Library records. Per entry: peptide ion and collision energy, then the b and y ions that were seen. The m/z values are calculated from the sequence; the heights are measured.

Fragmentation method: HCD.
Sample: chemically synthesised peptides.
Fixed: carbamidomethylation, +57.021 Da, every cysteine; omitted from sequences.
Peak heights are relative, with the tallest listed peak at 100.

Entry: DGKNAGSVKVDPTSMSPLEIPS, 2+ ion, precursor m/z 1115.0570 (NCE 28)
203.103 32 y2
301.151 2 b3
316.187 7 y3
486.231 5 b5
630.284 3 b7
655.366 5 y6
729.353 8 b8
787.878 11 b16(2+)
836.404 5 b17(2+)
857.448 6 b9
892.946 15 b18(2+)
957.467 98 b19(2+)
960.471 3 y9
1014.009 100 b20(2+)
1057.544 5 y21(2+)
1062.536 7 b21(2+)
1071.543 29 b11
1158.571 5 y11

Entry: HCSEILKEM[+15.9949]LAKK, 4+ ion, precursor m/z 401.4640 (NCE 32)
147.113 38 y1
173.626 2 y3(2+)
257.589 3 b4(2+)
275.208 22 y2
298.097 71 b2
326.200 1 y8(3+)
346.245 21 y3
368.207 3 y6(2+)
385.129 41 b3
432.255 44 y7(2+)
459.329 10 y4
488.797 49 y8(2+)
499.242 13 b8(2+)
514.171 100 b4
545.339 6 y9(2+)
572.760 2 b9(2+)
606.364 8 y5
627.255 22 b5
735.407 33 y6
740.340 8 b6
863.502 11 y7
976.586 2 y8

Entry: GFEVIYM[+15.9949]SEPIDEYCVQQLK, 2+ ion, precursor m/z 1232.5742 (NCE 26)
147.113 3 y1
205.097 15 b2
260.197 7 y2
334.140 44 b3
388.255 10 y3
433.208 62 b4
516.314 19 y4
546.292 27 b5
615.382 9 y5
696.845 1 y11(2+)
709.356 15 b6
775.413 17 y6
856.391 16 b7
878.400 2 y14(2+)
938.476 13 y7
943.423 8 b8
959.932 7 y15(2+)
1016.474 3 y16(2+)
1067.519 12 y8
1072.466 11 b9
1182.546 19 y9
1282.602 3 b11
1295.630 3 y10
1392.683 100 y11
1521.725 14 y12
1526.672 1 b13
1608.757 27 y13
1755.793 13 y14
1918.856 14 y15

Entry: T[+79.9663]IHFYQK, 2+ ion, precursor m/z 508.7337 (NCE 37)
147.113 83 y1
275.171 25 y2
361.685 100 y5(2+)
418.227 10 y6(2+)
432.164 2 b3
438.235 61 y3
585.303 93 y4
722.362 70 y5
835.446 11 y6